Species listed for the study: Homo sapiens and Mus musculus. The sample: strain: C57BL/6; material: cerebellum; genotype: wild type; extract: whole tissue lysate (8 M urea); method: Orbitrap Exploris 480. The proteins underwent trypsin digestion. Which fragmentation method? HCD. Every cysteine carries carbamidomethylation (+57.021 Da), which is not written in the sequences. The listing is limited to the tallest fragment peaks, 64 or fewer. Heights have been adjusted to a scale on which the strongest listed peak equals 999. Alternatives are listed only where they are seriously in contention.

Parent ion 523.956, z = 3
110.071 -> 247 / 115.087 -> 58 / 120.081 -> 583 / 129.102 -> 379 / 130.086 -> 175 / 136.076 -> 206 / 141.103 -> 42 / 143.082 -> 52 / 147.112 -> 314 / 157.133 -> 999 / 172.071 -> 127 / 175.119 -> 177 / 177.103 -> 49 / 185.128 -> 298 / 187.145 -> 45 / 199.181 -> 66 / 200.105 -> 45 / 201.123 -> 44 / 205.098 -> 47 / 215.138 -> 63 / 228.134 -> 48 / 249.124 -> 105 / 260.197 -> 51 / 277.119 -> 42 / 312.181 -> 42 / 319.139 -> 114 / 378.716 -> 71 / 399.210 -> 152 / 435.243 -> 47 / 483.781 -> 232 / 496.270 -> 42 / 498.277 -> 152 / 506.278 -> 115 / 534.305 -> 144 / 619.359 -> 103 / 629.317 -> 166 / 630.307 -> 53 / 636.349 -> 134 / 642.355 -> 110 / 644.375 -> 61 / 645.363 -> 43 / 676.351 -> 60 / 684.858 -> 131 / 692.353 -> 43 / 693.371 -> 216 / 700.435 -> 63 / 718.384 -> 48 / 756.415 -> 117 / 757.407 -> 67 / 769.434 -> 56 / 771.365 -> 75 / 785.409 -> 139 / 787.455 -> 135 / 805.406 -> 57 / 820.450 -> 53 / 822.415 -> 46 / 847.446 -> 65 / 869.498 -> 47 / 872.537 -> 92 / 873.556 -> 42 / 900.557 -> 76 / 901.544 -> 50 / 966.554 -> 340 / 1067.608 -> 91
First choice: ALNGFTPLHIACKK (prob. 0.99)
Theoretical neutral mass: 1568.8497 Da; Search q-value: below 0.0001; Measured neutral mass: 1568.846 Da; Residues the ladder does not order: A1-L2, G4-F5, A11-K13
Assigned peaks:
mz,ion
147.112,y1
506.278,y4
619.359,y5
756.415,y6
378.716,y6++
869.498,y7
966.554,y8
483.781,y8++
1067.608,y9
534.305,y9++
636.349,y11++
693.371,y12++
185.128,b2
129.102,y1-H2O
130.086,y1-NH3
684.858,y12-NH3++
157.133,a2
172.071,int. NG
177.103,int. GF-CO
205.098,int. GF
228.134,int. LN
249.124,int. FT
319.139,int. NGF
692.353,int. PLHIAC
110.071,Imm-H
120.081,Imm-F